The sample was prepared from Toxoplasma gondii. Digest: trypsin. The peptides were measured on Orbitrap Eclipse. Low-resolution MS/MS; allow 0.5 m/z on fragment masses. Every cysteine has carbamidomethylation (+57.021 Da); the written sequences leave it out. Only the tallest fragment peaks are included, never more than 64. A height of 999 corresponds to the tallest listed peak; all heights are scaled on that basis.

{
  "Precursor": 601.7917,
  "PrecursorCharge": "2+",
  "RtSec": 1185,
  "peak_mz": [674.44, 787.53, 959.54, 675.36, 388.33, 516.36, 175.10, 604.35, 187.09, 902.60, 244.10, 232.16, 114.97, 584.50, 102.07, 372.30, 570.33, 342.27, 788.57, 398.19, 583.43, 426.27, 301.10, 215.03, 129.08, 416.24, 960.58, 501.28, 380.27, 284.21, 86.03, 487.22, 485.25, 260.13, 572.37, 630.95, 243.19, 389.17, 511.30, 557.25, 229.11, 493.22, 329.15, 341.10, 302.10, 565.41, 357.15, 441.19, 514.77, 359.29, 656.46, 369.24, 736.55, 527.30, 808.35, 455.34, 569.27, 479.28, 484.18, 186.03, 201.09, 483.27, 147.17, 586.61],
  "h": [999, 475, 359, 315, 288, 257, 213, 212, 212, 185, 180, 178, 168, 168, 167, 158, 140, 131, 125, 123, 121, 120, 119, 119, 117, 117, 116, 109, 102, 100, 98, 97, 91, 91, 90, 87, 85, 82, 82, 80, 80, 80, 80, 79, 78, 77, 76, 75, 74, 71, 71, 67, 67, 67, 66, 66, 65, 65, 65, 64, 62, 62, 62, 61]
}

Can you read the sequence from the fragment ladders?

Converting the precursor at m/z 601.7917 (2+) to neutral mass gives 1201.569 Da.

y series, read from the C-terminus, starting from water plus a proton (19.018):
y1 175.10: +156.08 = R
y2 232.16: +57.06 = G
y? 388.33: +156.17 = perhaps R, or G + V (order unknown)
y? 516.36: +128.03 = K/Q
y? 674.44: +158.08 = perhaps A + S, or G + T (order unknown)
y? 787.53: +113.09 = L/I
y? 902.60: +115.07 = D
y? 959.54: +56.94 = G
Last y -> MH+ (whole peptide): 243.04 = perhaps D + K/Q, or E + N, or G + W, or R + S (order unknown)

Reading the b ions from the N-terminus, with a proton (1.007) as the start:
b? 114.97: +113.96 = tentatively N, or G + G
b? 244.10: +129.13 = E
b? 301.10: +57.00 = G
b? 416.24: +115.14 = D

The steps fix [gap 113.96]EGDL[gap 158.08](K/Q)[gap 156.17]GR, where a mass stands for residues that they leave open. Any L could be I.

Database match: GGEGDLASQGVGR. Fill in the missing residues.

113.96 = GG (calculated 114.043)
158.08 = AS (calculated 158.069)
156.17 = GV (calculated 156.090)
The whole peptide comes to 1201.569 Da, against 1201.569 measured.

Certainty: 0.99
Marked peaks: [(86.03, "imm. L/I"), (114.97, "b2"), (175.10, "y1"), (232.16, "y2"), (244.10, "b3"), (301.10, "b4"), (388.33, "y4"), (389.17, "y4 13C"), (398.19, "b5-18"), (416.24, "b5"), (501.28, "a6"), (511.30, "b6-18"), (516.36, "y5"), (572.37, "a7"), (656.46, "y7-18"), (674.44, "y7"), (675.36, "y7 13C"), (787.53, "y8"), (788.57, "y8 13C"), (902.60, "y9"), (959.54, "y10"), (960.58, "y10 13C")]